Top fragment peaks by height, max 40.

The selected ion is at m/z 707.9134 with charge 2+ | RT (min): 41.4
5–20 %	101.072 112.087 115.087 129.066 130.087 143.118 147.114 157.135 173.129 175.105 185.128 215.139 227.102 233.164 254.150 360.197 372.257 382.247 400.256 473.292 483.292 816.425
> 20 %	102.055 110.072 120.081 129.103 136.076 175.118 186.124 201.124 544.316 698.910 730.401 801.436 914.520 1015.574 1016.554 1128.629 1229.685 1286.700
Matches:
- KGTLTIAWAIANR, probability 99%
Modifications: none
Formula: C64H107N19O17
Error: +2.1 ppm
Cleavages seen: 10 of 12
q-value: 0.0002
Protein match: phosphoenolpyruvate carboxykinase (ATP) (ANACAC_02536, B0MFK0)
Protein's organism: Anaerostipes caccae
Measured neutral mass: 1413.812 Da
Order taken from the database: T3-L4, A11-N12
Explained peaks:
112.087	Imm-R-NH3
157.135	int IA-CO
175.118	y1
185.128	int IA
186.124	b2
215.139	int TL
360.197	y3
372.257	a4
382.247	b4-H2O
400.256	b4
473.292	y4
483.292	b5-H2O
544.316	y5
698.910	precursor-H2O++
730.401	y6
801.436	y7
914.520	y8
1015.574	y9
1229.685	y11
1286.700	y12

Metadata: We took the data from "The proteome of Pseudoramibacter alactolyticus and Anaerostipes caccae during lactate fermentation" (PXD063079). The study's record names Anaerostipes caccae and Pseudoramibacter alactolyticus. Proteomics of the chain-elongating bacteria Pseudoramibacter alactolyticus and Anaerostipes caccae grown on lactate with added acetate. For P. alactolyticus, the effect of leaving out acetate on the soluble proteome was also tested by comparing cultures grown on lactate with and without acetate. Enzyme: trypsin. Recorded with HCD fragmentation (instrument: Q Exactive).